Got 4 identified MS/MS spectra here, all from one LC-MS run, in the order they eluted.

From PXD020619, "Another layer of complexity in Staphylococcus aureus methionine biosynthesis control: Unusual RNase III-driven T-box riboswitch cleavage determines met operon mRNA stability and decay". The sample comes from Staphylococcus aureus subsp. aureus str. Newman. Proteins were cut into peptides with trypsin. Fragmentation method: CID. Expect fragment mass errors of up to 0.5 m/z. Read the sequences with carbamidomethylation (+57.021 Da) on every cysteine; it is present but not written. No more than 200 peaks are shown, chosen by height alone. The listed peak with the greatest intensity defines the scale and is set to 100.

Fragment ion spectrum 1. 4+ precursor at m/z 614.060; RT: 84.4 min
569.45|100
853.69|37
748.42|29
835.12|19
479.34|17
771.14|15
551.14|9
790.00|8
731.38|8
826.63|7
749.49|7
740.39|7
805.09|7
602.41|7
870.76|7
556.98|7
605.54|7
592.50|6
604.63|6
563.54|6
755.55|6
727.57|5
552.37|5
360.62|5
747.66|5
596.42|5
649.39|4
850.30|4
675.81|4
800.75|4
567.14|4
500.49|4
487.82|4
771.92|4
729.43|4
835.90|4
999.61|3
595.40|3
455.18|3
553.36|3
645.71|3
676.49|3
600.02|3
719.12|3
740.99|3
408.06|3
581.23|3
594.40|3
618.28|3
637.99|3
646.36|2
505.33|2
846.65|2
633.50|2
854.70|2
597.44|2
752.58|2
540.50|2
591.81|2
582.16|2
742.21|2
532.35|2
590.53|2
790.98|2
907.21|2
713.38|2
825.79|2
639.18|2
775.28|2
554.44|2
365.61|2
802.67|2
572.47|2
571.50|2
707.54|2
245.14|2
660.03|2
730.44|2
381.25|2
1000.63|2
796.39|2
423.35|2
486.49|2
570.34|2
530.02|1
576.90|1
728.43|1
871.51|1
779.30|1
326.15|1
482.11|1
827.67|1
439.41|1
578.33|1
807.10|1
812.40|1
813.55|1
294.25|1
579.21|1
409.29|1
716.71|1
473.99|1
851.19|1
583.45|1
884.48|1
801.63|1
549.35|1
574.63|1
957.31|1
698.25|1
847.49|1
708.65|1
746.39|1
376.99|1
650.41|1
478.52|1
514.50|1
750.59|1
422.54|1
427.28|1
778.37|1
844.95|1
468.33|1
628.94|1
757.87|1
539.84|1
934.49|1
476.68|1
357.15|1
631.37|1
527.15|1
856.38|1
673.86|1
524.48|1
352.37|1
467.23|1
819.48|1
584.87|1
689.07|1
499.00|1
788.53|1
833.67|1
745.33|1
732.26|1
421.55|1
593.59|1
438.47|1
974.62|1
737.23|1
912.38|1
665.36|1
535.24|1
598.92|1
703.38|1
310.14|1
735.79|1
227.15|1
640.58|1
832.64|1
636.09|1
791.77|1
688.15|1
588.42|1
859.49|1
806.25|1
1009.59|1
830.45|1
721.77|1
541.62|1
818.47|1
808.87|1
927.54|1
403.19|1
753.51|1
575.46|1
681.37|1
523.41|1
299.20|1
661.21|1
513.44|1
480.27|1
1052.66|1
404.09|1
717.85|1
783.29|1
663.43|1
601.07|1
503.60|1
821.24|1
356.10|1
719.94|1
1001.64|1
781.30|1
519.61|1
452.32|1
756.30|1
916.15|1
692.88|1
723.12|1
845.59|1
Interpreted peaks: 729.43 y7; 479.34 y9^2+ +ID; 853.69 y15^2+; 569.45 y15^3+; 649.39 b5; 748.42 b6 +V; 650.41 b5 M+1; 730.44 y7 M+1; 749.49 b6 M+1
Candidates:
- SFREEVPEEEYTIDIGKANVK (0.99)

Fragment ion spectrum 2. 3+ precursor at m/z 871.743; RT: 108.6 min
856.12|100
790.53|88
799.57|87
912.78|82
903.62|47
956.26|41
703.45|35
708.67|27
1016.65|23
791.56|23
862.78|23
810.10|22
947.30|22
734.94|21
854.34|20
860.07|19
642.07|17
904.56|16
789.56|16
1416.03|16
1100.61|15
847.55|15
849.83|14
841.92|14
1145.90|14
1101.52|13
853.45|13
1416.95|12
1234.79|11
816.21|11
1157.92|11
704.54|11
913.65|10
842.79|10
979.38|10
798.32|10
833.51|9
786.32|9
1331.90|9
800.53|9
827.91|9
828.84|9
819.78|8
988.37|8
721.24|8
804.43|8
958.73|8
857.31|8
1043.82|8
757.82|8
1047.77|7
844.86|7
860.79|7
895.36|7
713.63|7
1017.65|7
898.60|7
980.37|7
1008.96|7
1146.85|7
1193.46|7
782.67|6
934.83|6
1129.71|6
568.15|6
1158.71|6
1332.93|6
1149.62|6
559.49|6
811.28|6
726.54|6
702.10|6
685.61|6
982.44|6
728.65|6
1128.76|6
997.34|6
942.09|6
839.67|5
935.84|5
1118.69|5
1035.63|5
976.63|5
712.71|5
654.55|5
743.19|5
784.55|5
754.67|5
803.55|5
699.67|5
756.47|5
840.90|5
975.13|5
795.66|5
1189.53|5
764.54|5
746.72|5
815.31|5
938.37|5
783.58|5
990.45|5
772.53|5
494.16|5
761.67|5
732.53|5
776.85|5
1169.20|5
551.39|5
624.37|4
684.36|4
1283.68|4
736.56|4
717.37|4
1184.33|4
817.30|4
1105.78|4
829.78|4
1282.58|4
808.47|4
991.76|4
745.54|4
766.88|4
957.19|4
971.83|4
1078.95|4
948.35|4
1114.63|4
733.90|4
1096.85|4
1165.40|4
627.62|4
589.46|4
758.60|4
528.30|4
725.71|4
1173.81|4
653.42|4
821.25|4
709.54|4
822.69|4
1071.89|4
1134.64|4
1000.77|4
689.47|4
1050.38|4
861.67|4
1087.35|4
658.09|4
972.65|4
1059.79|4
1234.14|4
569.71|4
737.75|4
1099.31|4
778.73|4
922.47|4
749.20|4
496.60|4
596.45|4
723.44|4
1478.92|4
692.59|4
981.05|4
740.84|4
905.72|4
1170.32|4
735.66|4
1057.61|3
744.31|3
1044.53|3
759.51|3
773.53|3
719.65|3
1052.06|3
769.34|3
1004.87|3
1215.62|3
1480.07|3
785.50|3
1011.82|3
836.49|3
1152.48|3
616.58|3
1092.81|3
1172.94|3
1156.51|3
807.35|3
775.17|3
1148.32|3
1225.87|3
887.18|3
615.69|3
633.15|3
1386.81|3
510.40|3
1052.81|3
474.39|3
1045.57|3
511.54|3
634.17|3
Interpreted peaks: 703.45 y6; 790.53 y7 +S; 903.62 y8 +L; 1016.65 y9 +I; 1331.90 y11 +WE; 1478.92 y12 +F; 798.32 b8; 642.07 b12^2+; 734.94 b13^2+ +W; 799.57 b14^2+ +E; 856.12 b15^2+ +I; 912.78 b16^2+ +L; 956.26 b17^2+ +S; 947.30 b17-H2O^2+; 704.54 y6 M+1; 791.56 y7 M+1; 904.56 y8 M+1; 1017.65 y9 M+1; 1332.93 y11 M+1; 1480.07 y12 M+1
Candidates:
- NNGGGHFNHSLFWEILSPNSEEK (0.90)

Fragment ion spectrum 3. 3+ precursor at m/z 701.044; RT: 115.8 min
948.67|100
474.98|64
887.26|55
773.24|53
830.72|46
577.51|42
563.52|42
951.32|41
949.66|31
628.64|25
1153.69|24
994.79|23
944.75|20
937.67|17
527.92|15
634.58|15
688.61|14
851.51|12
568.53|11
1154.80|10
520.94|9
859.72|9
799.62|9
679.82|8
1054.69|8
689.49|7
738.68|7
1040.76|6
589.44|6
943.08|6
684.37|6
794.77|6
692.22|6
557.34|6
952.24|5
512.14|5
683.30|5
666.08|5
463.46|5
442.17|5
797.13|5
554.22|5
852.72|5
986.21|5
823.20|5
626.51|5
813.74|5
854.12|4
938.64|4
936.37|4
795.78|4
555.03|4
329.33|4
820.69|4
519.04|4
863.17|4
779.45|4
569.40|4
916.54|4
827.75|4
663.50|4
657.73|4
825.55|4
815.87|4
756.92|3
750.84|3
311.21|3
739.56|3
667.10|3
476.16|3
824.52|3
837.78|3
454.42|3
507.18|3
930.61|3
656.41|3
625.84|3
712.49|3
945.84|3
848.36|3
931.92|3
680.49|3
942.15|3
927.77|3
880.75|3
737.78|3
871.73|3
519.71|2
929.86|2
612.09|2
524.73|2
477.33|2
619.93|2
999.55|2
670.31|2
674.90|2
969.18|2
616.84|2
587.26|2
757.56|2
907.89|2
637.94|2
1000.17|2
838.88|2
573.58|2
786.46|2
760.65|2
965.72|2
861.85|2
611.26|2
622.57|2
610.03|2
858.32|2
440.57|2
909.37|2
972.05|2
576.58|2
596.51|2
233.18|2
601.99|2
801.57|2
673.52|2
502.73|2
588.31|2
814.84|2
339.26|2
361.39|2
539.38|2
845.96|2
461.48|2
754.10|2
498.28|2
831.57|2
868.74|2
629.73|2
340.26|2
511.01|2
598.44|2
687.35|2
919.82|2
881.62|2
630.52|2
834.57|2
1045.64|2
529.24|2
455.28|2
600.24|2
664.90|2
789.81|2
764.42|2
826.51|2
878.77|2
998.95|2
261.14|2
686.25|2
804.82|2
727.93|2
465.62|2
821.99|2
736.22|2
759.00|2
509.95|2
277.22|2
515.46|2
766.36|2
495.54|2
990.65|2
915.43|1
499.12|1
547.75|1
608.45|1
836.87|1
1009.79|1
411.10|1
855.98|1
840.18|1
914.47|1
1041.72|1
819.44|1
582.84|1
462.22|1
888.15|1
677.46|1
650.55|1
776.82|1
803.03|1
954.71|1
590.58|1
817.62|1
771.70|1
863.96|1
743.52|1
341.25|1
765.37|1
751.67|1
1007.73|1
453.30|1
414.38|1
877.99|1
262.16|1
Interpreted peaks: 589.44 y5; 688.61 y6 +V; 851.51 y7 +Y; 948.67 y8 +P; 474.98 y8^2+; 773.24 y13^2+; 830.72 y14^2+ +D; 887.26 y15^2+ +I; 951.32 y16^2+ +Q; 634.58 y16^3+; 994.79 y17^2+ +S; 329.33 b3 +LSQ; 557.34 b5 +ID; 1054.69 b9; 527.92 b9^2+; 1153.69 b10 +V; 577.51 b10^2+; 628.64 y16-H2O^3+; 568.53 b10-H2O^2+; 590.58 y5 M+1; 689.49 y6 M+1; 949.66 y8 M+1; 1154.80 b10 M+1
Candidates:
- LSQIDPERDVPYVLDTIK (0.99)

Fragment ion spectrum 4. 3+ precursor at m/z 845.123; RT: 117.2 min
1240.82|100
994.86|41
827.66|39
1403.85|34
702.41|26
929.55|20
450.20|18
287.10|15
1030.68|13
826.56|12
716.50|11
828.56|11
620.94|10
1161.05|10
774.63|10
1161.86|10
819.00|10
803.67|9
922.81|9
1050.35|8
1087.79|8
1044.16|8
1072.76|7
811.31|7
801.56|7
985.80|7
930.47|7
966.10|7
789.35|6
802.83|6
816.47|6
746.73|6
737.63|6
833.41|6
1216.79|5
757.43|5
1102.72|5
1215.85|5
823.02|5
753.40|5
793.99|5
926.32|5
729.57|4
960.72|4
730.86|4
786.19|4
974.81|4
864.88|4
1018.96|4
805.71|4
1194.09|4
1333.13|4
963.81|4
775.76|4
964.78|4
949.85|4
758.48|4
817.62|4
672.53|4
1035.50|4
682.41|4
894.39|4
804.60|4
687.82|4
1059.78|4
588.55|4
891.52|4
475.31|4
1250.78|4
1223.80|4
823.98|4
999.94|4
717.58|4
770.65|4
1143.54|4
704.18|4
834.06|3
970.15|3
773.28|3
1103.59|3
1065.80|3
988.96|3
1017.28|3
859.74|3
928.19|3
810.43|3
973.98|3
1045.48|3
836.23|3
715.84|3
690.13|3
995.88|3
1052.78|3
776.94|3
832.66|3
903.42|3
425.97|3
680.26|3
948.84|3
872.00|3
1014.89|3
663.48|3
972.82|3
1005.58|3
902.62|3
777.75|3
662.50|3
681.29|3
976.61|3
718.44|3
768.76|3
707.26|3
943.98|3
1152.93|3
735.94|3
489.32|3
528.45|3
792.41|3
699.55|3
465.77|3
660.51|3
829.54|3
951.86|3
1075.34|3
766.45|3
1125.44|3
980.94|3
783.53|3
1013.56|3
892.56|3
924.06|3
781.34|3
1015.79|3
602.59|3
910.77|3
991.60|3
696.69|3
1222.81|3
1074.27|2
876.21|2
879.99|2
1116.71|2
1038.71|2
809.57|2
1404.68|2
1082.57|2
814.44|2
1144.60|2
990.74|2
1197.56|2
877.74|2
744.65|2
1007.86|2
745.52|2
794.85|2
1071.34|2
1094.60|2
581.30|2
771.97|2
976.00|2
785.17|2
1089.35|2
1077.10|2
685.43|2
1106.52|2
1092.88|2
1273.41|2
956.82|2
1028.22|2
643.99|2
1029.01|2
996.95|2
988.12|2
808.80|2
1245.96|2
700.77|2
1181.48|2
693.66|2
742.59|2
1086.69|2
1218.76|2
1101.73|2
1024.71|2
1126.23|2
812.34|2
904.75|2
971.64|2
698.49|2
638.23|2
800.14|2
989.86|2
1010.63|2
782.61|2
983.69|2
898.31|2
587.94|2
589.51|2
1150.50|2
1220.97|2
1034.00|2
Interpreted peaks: 489.32 y5; 816.47 y8 +VDL; 929.55 y9 +I; 922.81 y19^2+; 994.86 y21^2+ +GS; 1044.16 y22^2+ +V; 1087.79 y23^2+ +S; 1161.05 y24^2+ +F; 774.63 y24^3+; 817.62 y8 M+1; 930.47 y9 M+1
Candidates:
- VIFSVGSGGNTGADKTIIVDLDGAVK (0.99)